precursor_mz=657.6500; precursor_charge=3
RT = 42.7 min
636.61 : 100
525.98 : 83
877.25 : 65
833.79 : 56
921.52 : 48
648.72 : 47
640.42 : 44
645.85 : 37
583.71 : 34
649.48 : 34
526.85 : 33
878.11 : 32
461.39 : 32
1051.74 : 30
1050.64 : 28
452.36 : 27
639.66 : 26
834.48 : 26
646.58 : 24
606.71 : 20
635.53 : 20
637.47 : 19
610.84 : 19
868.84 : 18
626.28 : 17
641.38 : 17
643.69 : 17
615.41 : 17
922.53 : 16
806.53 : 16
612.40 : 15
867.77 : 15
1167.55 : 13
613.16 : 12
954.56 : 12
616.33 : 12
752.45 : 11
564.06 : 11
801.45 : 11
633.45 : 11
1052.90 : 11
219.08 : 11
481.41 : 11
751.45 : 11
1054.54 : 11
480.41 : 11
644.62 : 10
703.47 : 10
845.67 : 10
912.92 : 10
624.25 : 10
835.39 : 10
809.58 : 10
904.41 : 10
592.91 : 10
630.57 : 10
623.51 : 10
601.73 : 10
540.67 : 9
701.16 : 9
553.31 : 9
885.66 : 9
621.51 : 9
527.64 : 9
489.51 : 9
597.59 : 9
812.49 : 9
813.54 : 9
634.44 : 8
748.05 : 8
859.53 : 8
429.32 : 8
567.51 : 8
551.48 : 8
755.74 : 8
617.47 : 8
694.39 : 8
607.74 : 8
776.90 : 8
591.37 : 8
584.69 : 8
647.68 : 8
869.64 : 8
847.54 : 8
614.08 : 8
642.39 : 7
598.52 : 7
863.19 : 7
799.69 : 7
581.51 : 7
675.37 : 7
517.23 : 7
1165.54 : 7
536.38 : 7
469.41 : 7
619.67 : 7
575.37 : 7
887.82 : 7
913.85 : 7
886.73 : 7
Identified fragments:
  219.08 b2
  461.39 b9^2
  525.98 y9^2
  536.38 y4
  553.31 b11^2
  583.71 y10^2
  610.84 b12^2
  751.45 y6
  806.53 b8
  833.79 y15^2
  847.54 b16-H2O^2
  877.25 y16^2
  912.92 b17^2 or y17^2
  921.52 b9
  922.53 b9 13C
  1050.64 y9
  1165.54 y10
First choice: M(+15.99)ASGDKTVDPSDNTYILK - 99%
Monoisotopic mass: 1969.9303 Da
Precursor mass error: -1.1 ppm
Share of listed intensity explained: 28%
Backbone bonds with an ion: 7 of 17
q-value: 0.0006
Neutral mass: 1969.928 Da

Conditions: The origin of the sample is Clostridioides difficile 050-P50-2011. Cells lysed by sonication in urea/thiourea/CHAPS buffer, acetone precipitation, SDS-PAGE with lanes cut into 10 slices, in-gel trypsin digestion; nanoLC (self-packed C18, 80 min acetic acid/acetonitrile gradient) on an Orbitrap Elite. Protease for the digest: trypsin. Instrument and fragmentation method: LTQ Orbitrap Elite, CID. Fragments were measured at unit resolution, so match them within 0.5 m/z.